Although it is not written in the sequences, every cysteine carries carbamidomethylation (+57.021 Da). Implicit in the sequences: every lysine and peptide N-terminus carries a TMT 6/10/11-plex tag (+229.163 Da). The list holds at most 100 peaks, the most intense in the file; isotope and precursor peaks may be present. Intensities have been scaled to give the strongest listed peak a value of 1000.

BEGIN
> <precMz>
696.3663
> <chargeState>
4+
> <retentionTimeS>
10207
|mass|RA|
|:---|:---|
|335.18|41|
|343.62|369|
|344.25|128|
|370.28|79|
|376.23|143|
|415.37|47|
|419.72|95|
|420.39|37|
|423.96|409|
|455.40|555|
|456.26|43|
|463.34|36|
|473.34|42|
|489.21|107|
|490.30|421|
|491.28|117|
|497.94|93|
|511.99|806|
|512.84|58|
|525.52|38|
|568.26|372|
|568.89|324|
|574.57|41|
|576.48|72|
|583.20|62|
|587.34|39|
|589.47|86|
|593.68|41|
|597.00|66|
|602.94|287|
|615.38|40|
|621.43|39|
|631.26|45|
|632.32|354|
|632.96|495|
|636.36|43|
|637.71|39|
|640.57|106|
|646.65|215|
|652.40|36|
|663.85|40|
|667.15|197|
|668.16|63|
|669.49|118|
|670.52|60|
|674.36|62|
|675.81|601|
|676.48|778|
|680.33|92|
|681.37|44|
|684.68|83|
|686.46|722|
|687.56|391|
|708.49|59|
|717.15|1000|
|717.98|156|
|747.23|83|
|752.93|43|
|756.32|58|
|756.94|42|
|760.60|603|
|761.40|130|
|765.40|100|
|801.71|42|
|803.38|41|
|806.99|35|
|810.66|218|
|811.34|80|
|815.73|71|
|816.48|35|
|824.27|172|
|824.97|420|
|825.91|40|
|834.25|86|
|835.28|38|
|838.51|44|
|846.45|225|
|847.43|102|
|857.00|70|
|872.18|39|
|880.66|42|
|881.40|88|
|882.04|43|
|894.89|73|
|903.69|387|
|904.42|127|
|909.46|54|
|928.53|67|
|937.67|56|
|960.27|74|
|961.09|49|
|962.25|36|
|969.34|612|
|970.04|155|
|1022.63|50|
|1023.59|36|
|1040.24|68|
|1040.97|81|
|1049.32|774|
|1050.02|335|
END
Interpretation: GHSEVVAILQSPGDWMCPVNK
Posterior probability: 99%
Modified residues: only the fixed ones
Precursor error: +0.5 ppm
Matched intensity: 57%
Bonds covered: 13 of 20
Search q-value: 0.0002
Species: Homo sapiens
Neutral mass: 2781.436 Da
Peak labels:
376.23,y1
490.30,y2
589.47,y3
686.46,y4
846.45,y5
489.21,y6^2
717.15,y10^2
760.60,y11^2
824.27,y12^2
838.51,b6
419.72,b6^2
909.46,b7
455.40,b7^2
511.99,b8^2
568.26,b9^2
632.32,b10^2
675.81,b11^2
810.66,b14^2
903.69,b15^2
969.34,b16^2
1049.32,b17^2
669.49,y4-17
423.96,y5^2 or b2
881.40,y13^2 or a7
491.28,y2 iso1
670.52,y4-17 iso1
687.56,y4 iso1
847.43,y5 iso1

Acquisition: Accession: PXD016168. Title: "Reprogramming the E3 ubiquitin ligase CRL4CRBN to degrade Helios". Origin (species): Homo sapiens. Digestion enzyme: trypsin. Recorded with CID fragmentation (instrument: Orbitrap Fusion Lumos). Fragments were measured at unit resolution, so match them within 0.5 m/z.